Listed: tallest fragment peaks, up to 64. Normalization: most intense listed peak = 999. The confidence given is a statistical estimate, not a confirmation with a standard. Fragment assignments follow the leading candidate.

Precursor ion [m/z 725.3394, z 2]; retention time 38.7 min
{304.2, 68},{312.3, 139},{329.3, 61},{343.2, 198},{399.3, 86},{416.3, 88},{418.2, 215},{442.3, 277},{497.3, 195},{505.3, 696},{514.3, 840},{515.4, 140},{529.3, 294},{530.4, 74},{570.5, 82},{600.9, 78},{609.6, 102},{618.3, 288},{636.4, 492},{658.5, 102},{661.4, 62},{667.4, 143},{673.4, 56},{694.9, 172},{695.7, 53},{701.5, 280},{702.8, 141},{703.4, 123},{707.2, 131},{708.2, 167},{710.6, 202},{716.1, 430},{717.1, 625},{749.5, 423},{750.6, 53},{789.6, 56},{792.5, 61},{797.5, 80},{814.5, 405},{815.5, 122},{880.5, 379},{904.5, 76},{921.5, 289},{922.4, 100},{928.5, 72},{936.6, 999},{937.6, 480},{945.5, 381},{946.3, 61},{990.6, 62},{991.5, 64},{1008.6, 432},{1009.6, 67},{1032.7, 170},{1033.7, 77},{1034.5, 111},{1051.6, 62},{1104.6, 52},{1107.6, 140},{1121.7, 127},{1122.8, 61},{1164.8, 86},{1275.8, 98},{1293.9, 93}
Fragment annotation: y4 at 505.3; y5 at 636.4; y8 at 1008.6; parent-H2O(2+) at 716.1; y6 at 749.5; b7 at 814.5; b8 at 945.5; y7 at 880.5; y5-H2O or y10(2+) at 618.3; b6 at 701.5; b4 at 442.3; y3 at 418.2; b3 at 343.2; b9 at 1032.7; y9 at 1107.6; b7 isotope at 815.5; y10-H2O(2+) at 609.6; b11 at 1275.8; b5 at 570.5; b7-NH3 at 797.5; b9 isotope at 1033.7; b8-NH3 at 928.5; y2 at 304.2; y8 isotope at 1009.6; y8-NH3 at 991.5; y8-H2O at 990.6; b8 isotope at 946.3; a6 at 673.4; y6 isotope at 750.6
Matches:
  DVQVQMLMSNER, 90%
Mods: none; Chemical formula: C58H100N18O21S2; Calculated mass: 1448.6752 Da; Error: -7.5 ppm; Explained intensity: 49%; Protein match: Uncharacterized protein (Tb11.55.0016, Q386Z1); Residues: 527-538; Precursor neutral mass: 1448.664 Da; Stretches of unproven order: D1-Q3

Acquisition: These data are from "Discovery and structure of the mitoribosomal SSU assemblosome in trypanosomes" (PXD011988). Material from Trypanosoma brucei brucei TREU927 was analysed. Recorded for this sample: strain: TREU927; material: affinity-purified mitoribosomal small subunit assembly intermediate. Digestion of the proteins employed trypsin. The instrument used was LTQ Orbitrap Elite. The fragment scans are low resolution (about ±0.5 m/z).